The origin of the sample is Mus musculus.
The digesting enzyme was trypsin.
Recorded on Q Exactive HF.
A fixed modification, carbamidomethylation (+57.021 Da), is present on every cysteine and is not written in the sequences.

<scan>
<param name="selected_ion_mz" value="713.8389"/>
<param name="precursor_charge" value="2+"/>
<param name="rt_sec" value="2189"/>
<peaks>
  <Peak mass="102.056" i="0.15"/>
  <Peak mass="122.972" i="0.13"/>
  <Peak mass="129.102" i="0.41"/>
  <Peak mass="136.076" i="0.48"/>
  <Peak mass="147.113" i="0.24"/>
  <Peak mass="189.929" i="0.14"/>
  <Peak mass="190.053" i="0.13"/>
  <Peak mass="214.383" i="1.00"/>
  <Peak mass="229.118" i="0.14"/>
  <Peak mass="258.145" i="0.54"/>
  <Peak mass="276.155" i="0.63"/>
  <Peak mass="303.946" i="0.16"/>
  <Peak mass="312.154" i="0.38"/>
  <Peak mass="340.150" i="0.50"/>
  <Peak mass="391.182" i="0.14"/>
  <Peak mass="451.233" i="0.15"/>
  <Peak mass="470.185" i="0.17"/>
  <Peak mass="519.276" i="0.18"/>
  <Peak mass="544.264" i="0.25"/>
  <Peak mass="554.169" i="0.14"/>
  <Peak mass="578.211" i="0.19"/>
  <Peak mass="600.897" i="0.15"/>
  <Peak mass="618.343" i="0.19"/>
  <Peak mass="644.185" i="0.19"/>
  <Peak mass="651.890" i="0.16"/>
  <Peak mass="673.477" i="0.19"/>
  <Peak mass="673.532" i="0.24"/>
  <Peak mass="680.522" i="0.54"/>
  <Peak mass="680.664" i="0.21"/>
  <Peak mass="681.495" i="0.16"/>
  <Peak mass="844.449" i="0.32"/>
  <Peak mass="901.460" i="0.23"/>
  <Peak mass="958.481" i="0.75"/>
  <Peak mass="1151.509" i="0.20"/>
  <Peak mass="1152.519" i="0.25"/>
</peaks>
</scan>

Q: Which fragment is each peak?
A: 958.481 is y9, 276.155 is y2, 258.145 is y2-H2O, 340.150 is b3, 129.102 is y1-H2O, 312.154 is a3, 844.449 is y7, 544.264 is y10++, 1152.519 is b11 13C, 147.113 is y1, 901.460 is y8, 1151.509 is b11, 618.343 is y5, 519.276 is y4, 451.233 is y8++, 102.056 is immonium E, 229.118 is internal EV, 391.182 is y3

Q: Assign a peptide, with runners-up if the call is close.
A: (pyro)-QEVEGGPEVKDEK
Probability correct: 99%
Runners-up: none in contention

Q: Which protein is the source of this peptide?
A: Box C/D snoRNA protein 1 (Znhit6, Q3UFB2), residues 92 to 104.

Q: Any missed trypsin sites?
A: Yes, 1: after K10.